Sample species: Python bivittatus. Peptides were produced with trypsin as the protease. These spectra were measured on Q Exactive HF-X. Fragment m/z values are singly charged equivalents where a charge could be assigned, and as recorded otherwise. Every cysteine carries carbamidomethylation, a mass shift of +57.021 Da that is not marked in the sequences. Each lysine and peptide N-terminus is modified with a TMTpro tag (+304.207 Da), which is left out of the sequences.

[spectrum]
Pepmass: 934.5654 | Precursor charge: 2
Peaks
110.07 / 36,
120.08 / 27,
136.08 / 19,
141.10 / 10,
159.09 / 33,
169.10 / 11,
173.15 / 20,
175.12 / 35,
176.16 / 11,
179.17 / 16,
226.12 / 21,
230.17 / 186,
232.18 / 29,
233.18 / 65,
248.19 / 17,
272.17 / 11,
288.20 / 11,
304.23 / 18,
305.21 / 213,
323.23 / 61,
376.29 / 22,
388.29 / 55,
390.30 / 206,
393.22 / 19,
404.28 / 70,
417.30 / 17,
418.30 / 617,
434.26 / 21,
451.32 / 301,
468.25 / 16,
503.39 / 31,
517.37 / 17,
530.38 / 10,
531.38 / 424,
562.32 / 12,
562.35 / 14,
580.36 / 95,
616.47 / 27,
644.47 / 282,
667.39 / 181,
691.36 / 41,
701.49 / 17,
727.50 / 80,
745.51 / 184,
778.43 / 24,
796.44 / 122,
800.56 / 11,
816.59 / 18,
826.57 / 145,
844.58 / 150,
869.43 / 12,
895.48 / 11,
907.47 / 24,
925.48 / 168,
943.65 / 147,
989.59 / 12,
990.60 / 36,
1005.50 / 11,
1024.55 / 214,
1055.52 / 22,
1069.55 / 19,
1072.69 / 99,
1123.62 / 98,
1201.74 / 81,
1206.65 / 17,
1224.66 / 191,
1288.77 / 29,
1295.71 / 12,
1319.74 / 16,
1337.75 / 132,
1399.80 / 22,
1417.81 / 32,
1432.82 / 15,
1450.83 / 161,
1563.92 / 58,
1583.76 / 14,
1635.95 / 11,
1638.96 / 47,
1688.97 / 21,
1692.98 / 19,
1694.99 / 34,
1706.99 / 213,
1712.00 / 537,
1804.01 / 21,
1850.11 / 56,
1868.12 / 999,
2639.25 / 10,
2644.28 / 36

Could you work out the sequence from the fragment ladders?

With a charge of 2+, the precursor at m/z 934.5654 amounts to 1867.116 Da as a neutral molecule.

Here is the y series, read from the C-terminus and starting from water plus a proton (19.018):
y1 451.32: +432.30 = K(+304.21)
y2 580.36: +129.04 = E
y3 667.39: +87.03 = S
y4 796.44: +129.05 = E
y5 925.48: +129.04 = E
y6 1024.55: +99.07 = V
y7 1123.62: +99.07 = V
y8 1224.66: +101.04 = T
y9 1337.75: +113.09 = L/I
y10 1450.83: +113.08 = L/I
Last y ion to MH+: 417.29 = L/I with the terminal +304.21

b series, N-terminal end first, starting from the mass of a proton (1.007):
b1 418.30: +417.29 = L/I with the terminal +304.21
b2 531.38: +113.08 = L/I
b3 644.47: +113.09 = L/I
b4 745.51: +101.04 = T
b5 844.58: +99.07 = V
b6 943.65: +99.07 = V
b7 1072.69: +129.04 = E
b8 1201.74: +129.05 = E
b9 1288.77: +87.03 = S
b10 1417.81: +129.04 = E
Last b ion to MH+ minus water: 432.30 = K(+304.21)

The peptide that matches is IIITVVEESEK, with a calculated mass of 1867.116 Da. The steps do not tell L from I, so the letters chosen there are not shown by the ladders.

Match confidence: near certain
Fragment assignments: 305.21 cleaved tag; 390.30 a1; 418.30 b1; 451.32 y1; 503.39 a2; 531.38 b2; 562.32 y7²⁺; 562.35 y2-H2O; 580.36 y2; 616.47 a3; 644.47 b3; 667.39 y3; 727.50 b4-H2O; 745.51 b4; 778.43 y4-H2O; 796.44 y4; 816.59 a5; 826.57 b5-H2O; 844.58 b5; 907.47 y5-H2O; 925.48 y5; 943.65 b6; 1024.55 y6; 1072.69 b7; 1123.62 y7; 1201.74 b8; 1206.65 y8-H2O; 1224.66 y8; 1288.77 b9; 1319.74 y9-H2O; 1337.75 y9; 1399.80 b10-H2O; 1417.81 b10; 1432.82 y10-H2O; 1450.83 y10; 1868.12 prec